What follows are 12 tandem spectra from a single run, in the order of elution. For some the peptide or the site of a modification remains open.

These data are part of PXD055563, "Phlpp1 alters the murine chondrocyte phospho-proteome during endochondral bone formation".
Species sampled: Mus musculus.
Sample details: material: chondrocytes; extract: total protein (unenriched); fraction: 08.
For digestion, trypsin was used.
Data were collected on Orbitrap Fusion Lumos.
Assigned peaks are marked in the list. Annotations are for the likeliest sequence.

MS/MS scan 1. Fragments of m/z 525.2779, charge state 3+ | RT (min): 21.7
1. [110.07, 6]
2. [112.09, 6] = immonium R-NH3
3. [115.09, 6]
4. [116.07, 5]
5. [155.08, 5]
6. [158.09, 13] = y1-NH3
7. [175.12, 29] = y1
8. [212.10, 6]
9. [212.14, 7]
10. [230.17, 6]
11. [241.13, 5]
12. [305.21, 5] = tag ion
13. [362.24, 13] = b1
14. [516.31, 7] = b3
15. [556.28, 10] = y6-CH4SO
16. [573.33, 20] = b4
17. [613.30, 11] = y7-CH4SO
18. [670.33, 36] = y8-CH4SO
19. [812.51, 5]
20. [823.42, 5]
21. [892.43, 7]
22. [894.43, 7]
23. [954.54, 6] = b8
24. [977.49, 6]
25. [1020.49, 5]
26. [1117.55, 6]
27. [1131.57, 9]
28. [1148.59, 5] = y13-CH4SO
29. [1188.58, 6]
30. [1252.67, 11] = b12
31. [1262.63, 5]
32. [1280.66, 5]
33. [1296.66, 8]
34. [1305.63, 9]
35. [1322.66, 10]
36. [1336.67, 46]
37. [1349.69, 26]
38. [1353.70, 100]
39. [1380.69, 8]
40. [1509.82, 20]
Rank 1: (+304.21)-GPGGPR(+14.02)GGPSGGM(+15.99)R - 0.30 or (+304.21)-GPGGPR(+14.02)GGP(+15.99)SGGMR - 0.05

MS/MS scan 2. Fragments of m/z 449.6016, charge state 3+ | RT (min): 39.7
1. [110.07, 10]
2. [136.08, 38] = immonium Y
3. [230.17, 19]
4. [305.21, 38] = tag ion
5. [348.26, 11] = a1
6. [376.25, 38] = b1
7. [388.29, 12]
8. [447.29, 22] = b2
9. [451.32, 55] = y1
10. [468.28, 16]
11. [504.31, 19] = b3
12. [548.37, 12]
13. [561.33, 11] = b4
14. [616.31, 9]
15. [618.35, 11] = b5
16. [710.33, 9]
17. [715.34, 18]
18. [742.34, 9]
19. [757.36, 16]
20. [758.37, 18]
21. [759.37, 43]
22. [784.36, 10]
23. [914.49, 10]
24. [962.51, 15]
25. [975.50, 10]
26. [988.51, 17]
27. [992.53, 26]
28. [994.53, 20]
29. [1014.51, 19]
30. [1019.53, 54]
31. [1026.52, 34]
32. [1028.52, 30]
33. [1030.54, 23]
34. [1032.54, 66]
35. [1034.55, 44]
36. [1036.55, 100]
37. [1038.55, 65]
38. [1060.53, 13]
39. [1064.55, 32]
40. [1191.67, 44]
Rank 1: (+304.21)-AAGGGNYK(+304.21) as its M+1 isotope - 0.90

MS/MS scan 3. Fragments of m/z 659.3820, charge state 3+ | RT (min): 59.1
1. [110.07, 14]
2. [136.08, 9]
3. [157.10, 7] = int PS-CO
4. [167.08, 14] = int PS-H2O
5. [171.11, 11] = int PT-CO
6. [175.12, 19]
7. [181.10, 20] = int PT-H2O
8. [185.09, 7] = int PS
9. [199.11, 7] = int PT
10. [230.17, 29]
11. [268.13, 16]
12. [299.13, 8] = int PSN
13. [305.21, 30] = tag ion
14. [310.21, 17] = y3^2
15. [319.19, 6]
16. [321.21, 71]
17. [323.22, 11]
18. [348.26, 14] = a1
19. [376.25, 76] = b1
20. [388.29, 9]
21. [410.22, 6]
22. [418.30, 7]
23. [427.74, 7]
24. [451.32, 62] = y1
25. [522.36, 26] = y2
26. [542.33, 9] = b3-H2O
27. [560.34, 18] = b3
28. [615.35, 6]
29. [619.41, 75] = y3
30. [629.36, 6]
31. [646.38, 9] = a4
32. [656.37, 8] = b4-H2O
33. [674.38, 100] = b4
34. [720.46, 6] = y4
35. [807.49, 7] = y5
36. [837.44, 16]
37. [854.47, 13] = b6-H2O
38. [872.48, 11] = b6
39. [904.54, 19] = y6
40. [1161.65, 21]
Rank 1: (+304.21)-APSNPTLSPSTPAK(+304.21) - 0.99

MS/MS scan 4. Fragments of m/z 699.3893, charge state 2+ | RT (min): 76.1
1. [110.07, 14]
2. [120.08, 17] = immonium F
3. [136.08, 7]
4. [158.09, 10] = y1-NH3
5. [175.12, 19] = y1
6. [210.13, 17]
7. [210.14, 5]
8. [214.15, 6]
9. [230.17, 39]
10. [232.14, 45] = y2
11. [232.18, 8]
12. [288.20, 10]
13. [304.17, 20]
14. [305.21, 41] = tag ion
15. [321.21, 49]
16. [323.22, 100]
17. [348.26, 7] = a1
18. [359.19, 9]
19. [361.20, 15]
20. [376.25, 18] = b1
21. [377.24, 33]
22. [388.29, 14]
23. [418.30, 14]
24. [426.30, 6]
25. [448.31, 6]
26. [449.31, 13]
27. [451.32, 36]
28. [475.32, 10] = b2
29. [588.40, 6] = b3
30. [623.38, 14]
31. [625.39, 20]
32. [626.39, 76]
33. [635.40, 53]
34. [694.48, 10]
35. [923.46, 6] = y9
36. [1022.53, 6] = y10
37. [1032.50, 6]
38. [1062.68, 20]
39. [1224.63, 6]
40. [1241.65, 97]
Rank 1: (+304.21)-AVLSAASFDGR - 0.99

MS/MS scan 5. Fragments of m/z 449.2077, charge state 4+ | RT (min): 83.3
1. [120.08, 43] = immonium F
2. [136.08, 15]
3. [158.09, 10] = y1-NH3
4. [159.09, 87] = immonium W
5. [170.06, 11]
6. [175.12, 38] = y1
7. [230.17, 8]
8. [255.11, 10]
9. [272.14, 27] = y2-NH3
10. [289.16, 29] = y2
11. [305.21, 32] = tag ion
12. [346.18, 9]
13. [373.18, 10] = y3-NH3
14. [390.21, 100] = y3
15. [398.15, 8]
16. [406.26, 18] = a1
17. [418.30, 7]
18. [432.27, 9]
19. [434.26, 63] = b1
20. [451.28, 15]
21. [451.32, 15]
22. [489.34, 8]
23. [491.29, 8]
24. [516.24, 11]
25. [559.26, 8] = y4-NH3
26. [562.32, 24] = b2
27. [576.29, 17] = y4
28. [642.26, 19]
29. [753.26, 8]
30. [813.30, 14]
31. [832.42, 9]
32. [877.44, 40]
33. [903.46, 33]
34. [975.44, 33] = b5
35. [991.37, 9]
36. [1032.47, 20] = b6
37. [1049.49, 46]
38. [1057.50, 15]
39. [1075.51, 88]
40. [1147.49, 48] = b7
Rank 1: (+304.21)-EQFLDGDAWTNR + a calcium ion in place of two protons (+37.947 Da) (site open) - 0.90

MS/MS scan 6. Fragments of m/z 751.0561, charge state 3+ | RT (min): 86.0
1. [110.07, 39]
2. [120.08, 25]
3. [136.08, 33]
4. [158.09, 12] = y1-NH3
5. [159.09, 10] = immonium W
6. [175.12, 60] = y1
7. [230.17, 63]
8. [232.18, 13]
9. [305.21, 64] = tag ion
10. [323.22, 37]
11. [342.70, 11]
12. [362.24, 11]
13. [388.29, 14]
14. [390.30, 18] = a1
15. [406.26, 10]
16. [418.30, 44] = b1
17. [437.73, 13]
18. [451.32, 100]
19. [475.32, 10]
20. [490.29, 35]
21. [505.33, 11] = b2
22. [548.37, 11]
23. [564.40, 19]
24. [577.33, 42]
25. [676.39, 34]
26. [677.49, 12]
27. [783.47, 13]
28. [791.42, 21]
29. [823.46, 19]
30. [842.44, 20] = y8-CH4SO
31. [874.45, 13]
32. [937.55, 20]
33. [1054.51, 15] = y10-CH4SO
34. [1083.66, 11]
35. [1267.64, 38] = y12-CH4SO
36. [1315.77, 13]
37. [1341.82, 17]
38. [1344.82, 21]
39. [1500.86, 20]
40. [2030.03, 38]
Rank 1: (+304.21)-LSLWDGRPDSM(+15.99)APLTDR as its M+1 isotope - 0.35

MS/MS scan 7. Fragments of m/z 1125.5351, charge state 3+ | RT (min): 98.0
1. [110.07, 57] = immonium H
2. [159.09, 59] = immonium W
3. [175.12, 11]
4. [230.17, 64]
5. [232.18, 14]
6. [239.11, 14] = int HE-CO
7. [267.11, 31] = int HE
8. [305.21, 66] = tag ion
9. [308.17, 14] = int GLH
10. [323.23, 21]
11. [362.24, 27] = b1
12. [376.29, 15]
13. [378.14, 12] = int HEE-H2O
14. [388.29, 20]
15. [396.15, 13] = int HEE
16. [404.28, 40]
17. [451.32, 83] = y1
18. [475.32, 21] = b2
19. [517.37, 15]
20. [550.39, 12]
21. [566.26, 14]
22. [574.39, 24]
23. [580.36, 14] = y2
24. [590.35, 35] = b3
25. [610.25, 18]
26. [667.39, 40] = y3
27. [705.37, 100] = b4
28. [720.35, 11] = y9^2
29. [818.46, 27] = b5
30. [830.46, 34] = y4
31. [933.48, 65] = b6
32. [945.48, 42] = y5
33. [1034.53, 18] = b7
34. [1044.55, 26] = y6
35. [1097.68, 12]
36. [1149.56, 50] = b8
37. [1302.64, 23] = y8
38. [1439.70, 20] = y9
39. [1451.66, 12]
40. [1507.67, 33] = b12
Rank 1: (+304.21)-GLDDLDTDADDGWAGLHEEVDYSEK(+304.21) as its M+1 isotope - 0.99

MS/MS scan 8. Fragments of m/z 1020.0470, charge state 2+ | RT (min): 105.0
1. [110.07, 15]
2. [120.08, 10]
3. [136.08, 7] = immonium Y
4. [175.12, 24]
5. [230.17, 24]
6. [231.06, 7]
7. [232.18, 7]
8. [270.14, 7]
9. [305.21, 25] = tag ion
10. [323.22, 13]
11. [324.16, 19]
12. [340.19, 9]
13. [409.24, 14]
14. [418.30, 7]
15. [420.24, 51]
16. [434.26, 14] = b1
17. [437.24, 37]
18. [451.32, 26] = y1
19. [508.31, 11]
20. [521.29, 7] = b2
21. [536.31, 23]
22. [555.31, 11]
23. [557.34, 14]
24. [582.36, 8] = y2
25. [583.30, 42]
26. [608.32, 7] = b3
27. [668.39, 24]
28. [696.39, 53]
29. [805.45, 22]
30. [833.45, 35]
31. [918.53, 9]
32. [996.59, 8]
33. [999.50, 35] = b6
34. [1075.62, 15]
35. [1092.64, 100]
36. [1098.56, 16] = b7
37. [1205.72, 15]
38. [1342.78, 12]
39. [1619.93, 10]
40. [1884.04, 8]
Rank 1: (+304.21)-ESSYLDVMQVMK(+304.21) as its M+1 isotope - 0.99

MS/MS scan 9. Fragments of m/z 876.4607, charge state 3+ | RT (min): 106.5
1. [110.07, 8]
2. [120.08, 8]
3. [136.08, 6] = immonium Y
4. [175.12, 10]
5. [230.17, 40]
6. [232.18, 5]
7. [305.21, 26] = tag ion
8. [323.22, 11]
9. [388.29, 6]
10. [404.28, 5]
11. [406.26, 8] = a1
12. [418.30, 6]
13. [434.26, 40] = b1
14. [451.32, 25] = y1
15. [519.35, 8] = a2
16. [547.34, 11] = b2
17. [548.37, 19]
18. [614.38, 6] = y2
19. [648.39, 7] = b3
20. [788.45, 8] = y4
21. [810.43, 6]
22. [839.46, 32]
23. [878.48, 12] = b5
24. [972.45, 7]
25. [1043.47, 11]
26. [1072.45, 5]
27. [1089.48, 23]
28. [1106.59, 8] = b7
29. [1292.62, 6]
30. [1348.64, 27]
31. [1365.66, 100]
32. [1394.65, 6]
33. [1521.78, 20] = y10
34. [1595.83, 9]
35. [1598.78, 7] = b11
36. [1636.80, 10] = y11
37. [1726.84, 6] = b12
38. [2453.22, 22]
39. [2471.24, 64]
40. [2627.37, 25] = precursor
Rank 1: (+304.21)-ELTTEIDNNIEQISSYK(+304.21) + a sodium ion in place of a proton (+21.982 Da) (site open) - 0.90

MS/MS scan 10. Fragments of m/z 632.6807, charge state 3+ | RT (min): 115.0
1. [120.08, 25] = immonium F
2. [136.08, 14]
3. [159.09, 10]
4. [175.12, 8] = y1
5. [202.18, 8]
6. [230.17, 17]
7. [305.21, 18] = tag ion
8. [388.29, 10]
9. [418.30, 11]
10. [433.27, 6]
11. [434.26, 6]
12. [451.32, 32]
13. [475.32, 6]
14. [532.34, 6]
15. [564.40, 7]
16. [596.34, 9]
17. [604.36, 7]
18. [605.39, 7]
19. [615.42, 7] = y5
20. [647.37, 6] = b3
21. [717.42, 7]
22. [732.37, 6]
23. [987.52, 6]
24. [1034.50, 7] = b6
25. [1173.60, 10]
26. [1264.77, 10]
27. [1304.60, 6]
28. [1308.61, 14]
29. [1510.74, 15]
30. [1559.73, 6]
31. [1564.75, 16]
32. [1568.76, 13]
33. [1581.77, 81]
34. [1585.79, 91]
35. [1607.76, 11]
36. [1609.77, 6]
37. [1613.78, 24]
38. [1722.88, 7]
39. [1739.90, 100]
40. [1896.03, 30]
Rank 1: (+304.21)-NVEEEEFVLLTLR as its M+1 isotope - 0.30 or (+304.21)-N(+0.98)VEEEEFVLLTLR - 0.10

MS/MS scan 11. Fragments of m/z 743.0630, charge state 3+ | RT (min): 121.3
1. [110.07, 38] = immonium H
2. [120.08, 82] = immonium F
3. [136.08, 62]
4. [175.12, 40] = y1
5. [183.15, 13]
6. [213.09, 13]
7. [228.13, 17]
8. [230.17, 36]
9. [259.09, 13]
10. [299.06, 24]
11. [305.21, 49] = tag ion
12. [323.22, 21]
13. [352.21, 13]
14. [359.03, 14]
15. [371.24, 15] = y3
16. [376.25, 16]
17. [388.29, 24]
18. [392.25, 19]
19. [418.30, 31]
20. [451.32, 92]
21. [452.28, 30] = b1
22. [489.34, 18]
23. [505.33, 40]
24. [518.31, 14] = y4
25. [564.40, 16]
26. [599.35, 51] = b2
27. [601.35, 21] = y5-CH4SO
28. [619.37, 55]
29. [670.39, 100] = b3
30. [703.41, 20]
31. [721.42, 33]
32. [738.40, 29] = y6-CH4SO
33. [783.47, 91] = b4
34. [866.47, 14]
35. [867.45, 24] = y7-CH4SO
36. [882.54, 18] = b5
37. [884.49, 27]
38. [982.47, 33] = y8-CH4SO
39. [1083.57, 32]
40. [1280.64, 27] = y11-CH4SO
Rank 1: (+304.21)-FFALVNALDEHM(+15.99)FPVR as its M+1 isotope - 0.90 or (+304.21)-FFALVNALDEH(+15.99)MFPVR as its M+1 isotope - 0.10

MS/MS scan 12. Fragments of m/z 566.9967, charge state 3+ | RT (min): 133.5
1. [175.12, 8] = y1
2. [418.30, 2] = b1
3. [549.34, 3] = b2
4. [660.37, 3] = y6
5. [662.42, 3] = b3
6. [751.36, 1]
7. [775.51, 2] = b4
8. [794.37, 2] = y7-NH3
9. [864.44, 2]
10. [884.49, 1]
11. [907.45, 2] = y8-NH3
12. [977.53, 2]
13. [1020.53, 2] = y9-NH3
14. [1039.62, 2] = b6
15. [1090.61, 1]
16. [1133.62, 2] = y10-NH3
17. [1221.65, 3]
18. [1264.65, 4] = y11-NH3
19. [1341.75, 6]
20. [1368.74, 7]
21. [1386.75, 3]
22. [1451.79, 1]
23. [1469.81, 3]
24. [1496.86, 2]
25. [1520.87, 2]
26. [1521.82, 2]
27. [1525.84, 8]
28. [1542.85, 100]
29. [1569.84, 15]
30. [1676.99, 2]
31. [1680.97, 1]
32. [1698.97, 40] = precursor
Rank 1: (+304.21)-LMLLLEVISGER, carrying a sodium ion in place of a proton (+21.982 Da) at an undetermined site - 0.40